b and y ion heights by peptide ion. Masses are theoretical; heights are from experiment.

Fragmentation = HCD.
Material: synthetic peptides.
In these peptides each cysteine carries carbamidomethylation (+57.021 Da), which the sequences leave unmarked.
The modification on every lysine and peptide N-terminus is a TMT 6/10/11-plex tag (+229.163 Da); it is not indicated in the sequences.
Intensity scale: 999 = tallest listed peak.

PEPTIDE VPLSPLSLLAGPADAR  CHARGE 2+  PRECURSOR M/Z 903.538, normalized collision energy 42
(175.119,160) y(1);
(246.156,999) y(2);
(329.239,749) b(1);
(361.183,30) y(3);
(426.291,60) b(2);
(529.273,60) y(5);
(539.375,90) b(3);
(586.294,120) y(6);
(626.407,130) b(4);
(657.331,110) y(7);
(770.416,90) y(8);
(836.544,20) b(6);
(883.500,60) y(9);
(923.576,60) b(7);
(970.532,100) y(10);
(1036.660,30) b(8);
(1083.616,40) y(11);
(1149.745,20) b(9);
(1180.668,190) y(12);
(1267.700,90) y(13);
(1380.785,40) y(14);
(1477.837,450) y(15)

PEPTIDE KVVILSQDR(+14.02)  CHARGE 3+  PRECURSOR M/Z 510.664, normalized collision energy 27
(189.135,999) y(1);
(294.218,180) b(1)++;
(343.752,370) b(2)++;
(393.286,669) b(3)++;
(449.828,390) b(4)++;
(506.370,320) b(5)++;
(519.252,190) y(4);
(549.886,90) b(6)++;
(587.428,30) b(1);
(613.915,70) b(7)++;
(632.336,200) y(5);
(671.429,929) b(8)++;
(745.420,250) y(6);
(844.489,110) y(7);
(943.557,50) y(8)

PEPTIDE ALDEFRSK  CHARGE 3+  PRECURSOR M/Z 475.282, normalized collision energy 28
(301.207,20) b(1);
(376.276,40) y(1);
(383.742,999) y(4)++;
(414.291,20) b(2);
(448.264,569) y(5)++;
(463.308,110) y(2);
(481.269,50) b(6)++;
(529.318,270) b(3);
(562.319,10) y(7)++;
(658.361,230) b(4)

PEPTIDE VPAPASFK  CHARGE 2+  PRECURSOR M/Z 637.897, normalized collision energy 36
(329.239,629) b(1);
(376.276,130) y(1);
(389.737,100) y(5)++;
(425.255,10) y(6)++;
(426.291,40) b(2);
(473.782,10) y(7)++;
(497.328,90) b(3);
(523.344,150) y(2);
(610.376,230) y(3);
(681.413,90) y(4);
(752.450,20) b(6);
(778.466,639) y(5);
(849.503,120) y(6);
(899.519,10) b(7);
(946.556,999) y(7)

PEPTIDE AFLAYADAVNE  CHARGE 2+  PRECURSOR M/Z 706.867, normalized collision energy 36
(148.060,60) y(1);
(262.103,260) y(2);
(301.207,80) b(1);
(361.172,20) y(3);
(448.276,140) b(2);
(561.360,300) b(3);
(632.397,999) b(4);
(795.460,290) b(5);
(866.497,70) b(6);
(981.524,340) b(7);
(1052.561,160) b(8);
(1151.630,20) b(9)

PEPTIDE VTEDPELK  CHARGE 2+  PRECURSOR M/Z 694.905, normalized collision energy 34
(329.239,310) b(1);
(376.276,220) y(1);
(430.286,80) b(2);
(489.360,180) y(2);
(559.329,130) b(3);
(618.402,20) y(3);
(674.356,979) b(4);
(715.455,999) y(4);
(830.482,50) y(5);
(900.451,70) b(6);
(959.525,20) y(6);
(1013.535,30) b(7);
(1060.572,100) y(7)